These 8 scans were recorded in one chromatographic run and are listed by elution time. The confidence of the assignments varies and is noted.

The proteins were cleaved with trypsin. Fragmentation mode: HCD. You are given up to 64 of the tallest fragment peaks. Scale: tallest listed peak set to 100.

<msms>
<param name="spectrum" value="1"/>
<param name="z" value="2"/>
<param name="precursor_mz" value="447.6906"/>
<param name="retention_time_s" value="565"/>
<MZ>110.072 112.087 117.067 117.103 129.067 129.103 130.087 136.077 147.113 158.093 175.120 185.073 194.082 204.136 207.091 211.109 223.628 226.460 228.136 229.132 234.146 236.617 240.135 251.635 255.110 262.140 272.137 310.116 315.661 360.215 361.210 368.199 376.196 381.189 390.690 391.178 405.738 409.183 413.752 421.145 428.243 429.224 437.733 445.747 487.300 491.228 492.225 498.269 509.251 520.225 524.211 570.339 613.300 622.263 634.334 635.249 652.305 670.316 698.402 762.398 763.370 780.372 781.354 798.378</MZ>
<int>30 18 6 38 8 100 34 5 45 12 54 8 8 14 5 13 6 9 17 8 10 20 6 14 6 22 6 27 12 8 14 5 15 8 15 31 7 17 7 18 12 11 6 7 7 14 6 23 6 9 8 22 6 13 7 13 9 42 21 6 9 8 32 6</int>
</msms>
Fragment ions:
y1 175.120
y4 376.196
y5 491.228
y6 622.263
y1-NH3 158.093
b3-H2O 255.110
a2 117.067
imm(R-NH3) 112.087
Top candidate: GSQMDGSGR
How sure: probable, 85%

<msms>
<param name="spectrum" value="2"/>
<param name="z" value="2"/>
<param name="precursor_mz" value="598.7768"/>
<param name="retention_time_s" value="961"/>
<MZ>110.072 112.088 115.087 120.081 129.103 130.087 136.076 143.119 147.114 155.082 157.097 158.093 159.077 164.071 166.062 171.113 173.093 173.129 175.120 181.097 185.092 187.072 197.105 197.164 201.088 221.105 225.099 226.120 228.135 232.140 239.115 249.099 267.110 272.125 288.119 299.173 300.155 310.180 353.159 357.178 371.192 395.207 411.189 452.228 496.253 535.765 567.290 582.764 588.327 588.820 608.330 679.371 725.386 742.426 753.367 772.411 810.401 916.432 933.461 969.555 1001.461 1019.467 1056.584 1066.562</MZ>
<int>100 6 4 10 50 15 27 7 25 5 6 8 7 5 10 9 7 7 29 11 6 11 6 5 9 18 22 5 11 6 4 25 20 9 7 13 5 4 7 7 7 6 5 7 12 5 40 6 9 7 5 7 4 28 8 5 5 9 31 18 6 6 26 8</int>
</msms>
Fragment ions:
y1 147.114
y6 608.330
y7 679.371
y8 810.401
b2 201.088
y1-H2O 129.103
y1-NH3 130.087
a2 173.093
Top candidate: EAGEMASSSSLK
How sure: probable, 90%

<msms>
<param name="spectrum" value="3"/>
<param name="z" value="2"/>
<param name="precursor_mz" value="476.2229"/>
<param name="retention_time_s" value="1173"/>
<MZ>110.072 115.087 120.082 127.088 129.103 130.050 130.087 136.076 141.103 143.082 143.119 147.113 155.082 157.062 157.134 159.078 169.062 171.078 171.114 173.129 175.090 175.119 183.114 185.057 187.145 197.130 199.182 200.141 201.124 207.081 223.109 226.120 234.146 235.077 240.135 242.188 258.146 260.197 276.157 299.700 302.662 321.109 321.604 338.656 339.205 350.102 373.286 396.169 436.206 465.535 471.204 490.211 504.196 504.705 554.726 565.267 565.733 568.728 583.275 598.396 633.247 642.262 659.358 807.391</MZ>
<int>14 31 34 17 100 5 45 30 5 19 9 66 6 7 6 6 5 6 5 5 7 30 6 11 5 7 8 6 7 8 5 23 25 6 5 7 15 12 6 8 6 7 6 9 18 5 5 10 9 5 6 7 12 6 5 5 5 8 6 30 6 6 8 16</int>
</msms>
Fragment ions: no ion series assigned
Top candidate: no peptide assigned

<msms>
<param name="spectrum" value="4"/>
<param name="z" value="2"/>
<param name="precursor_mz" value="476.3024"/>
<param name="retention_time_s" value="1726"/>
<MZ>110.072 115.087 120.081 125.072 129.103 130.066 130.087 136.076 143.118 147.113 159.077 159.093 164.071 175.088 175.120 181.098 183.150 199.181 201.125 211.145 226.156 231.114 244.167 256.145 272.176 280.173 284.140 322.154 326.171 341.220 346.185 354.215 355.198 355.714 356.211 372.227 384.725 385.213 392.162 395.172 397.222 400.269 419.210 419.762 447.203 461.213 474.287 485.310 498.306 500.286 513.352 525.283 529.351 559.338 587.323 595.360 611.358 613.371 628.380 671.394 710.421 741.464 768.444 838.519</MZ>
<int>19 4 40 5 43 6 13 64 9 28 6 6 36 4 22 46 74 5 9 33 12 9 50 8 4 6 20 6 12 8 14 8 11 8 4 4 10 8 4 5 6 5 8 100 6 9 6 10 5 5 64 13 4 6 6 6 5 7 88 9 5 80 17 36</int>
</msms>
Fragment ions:
y1 147.113
y2 244.167
y3 400.269
y4 513.352
y5 628.380
y6 741.464
y7 838.519
y7++ 419.762
b2 211.145
y1-H2O 129.103
y1-NH3 130.087
y2-H2O 226.156
y5-NH3 611.358
a2 183.150
int(PLD) 326.171
int(LDLR) 498.306
int(PLDLR) 595.360
Top candidate: LPLDLRPK
How sure: secure, 99%

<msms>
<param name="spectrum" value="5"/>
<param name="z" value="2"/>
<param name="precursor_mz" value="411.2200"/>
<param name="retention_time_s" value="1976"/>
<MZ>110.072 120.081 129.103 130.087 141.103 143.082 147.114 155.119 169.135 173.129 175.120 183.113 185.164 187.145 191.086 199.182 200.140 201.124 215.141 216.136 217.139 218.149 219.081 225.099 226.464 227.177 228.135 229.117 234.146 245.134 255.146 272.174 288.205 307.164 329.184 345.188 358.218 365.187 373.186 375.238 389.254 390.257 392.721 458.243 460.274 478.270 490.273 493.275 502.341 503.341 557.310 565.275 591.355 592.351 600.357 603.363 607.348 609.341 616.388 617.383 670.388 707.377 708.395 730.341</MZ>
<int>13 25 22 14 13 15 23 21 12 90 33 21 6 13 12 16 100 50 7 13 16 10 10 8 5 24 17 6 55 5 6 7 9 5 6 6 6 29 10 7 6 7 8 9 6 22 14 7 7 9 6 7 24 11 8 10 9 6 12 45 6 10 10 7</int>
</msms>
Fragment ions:
y1 175.120
y2 272.174
y4 490.273
y5 603.363
b2 219.081
y2-NH3 255.146
a2 191.086
imm(F) 120.081
Top candidate: SMLFAPR
How sure: uncertain, 55%

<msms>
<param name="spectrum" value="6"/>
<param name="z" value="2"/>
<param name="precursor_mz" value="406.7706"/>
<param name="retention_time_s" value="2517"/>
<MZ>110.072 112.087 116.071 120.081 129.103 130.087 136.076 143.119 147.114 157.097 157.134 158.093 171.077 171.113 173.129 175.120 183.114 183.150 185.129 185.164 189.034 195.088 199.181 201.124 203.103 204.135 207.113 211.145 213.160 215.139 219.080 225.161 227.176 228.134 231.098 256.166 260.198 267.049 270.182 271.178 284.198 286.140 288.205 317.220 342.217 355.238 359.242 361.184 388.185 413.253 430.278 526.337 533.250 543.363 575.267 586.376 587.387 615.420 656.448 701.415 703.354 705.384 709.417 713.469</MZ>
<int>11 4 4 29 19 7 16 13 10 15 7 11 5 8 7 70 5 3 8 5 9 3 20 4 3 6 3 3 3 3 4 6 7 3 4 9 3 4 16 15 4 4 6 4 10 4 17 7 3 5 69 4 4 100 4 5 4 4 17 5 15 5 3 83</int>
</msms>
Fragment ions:
y1 175.120
y2 288.205
y3 359.242
y4 430.278
y5 543.363
y6 656.448
y7 713.469
b2 157.097
b3 270.182
y1-NH3 158.093
y2-NH3 271.178
y3-NH3 342.217
y4-NH3 413.253
y5-NH3 526.337
a2 129.103
int(GI-CO) 143.119
int(LA-CO) 157.134
int(GI) 171.113
int(LA) 185.129
int(IL-CO) 199.181
int(IL) 227.176
int(LAA) 256.166
int(GIL) 284.198
int(GILA) 355.238
imm(R-NH3) 112.087
Top candidate: VGILAALR
How sure: secure, 98%

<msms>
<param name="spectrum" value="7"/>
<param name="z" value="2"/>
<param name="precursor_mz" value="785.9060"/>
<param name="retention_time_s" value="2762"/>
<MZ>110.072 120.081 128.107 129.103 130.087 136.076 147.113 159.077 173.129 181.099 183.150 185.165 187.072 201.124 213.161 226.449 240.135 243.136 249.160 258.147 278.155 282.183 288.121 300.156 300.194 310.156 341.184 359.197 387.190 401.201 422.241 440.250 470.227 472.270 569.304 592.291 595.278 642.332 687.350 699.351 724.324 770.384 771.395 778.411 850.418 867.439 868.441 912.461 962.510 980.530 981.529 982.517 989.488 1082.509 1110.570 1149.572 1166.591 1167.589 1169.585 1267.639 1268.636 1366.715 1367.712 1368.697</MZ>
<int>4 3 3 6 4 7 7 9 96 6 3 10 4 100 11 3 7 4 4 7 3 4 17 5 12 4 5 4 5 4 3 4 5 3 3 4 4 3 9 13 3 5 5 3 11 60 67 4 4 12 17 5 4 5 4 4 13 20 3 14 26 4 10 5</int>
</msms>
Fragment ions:
y1 147.113
y2 278.155
y5 595.278
y6 724.324
y10 1082.509
b2 213.161
y1-H2O 129.103
y1-NH3 130.087
a2 185.165
imm(Y) 136.076
Top candidate: IVLYGTTVETTDMK
How sure: favoured, 70%

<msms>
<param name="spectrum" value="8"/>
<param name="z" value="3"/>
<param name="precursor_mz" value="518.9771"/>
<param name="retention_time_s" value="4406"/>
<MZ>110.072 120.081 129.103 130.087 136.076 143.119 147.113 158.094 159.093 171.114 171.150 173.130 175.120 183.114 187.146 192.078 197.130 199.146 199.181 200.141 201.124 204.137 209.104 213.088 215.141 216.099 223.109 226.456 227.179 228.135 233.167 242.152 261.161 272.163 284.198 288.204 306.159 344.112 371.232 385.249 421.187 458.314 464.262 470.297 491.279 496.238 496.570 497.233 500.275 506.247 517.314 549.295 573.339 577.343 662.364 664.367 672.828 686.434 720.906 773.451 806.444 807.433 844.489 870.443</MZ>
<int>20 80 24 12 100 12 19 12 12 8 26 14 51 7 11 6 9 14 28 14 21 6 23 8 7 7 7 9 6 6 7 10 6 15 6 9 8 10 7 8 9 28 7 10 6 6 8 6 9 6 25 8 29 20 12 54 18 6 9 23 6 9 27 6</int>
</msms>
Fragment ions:
y1 175.120
y2 288.204
y4 458.314
y5 573.339
y7 773.451
y8 844.489
b2 199.146
b5 470.297
y1-NH3 158.094
a2 171.150
int(TGL) 272.163
int(GLL) 284.198
int(VTGL) 371.232
int(TGLL) 385.249
Top candidate: VVTGLLQASLDGLLR
How sure: probable, 95%